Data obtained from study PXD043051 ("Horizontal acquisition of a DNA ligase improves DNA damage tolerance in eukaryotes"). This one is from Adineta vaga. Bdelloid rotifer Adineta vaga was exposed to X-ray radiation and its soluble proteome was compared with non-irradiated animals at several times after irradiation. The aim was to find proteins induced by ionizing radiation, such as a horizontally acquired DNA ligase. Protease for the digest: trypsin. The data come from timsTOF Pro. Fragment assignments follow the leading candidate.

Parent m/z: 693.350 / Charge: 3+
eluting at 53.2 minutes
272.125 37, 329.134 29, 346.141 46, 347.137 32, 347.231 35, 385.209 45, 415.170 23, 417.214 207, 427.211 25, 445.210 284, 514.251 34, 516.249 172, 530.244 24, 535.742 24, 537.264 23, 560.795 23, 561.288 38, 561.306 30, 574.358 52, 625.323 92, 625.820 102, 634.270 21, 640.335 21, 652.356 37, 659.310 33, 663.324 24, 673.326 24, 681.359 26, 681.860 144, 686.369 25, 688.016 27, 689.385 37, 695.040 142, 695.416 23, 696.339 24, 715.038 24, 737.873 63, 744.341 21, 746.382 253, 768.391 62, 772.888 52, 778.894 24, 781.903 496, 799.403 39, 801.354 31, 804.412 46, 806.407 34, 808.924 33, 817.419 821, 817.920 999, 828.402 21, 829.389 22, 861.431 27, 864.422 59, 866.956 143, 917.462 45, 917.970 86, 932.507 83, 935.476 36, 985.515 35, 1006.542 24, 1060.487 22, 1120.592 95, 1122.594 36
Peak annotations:
int AAE	272.125
b3	346.141
y3	347.231
int AAEI	385.209
a4	417.214
b4	445.210
b5	516.249
y10 2+	560.795
y5	574.358
y11 2+	625.323
y11 2+ isotope	625.820
y12 2+	681.860
y6	689.385
y13-NH3 2+	737.873
b14-NH3 2+	744.341
y13 2+	746.382
y14 2+	781.903
y7	804.412
y15 2+	817.419
y15 2+ isotope	817.920
y16 2+	866.956
y8	932.507
y10	1120.592
Match: (pyro)-ESFVAAEIESTKDDQVTVK [medium]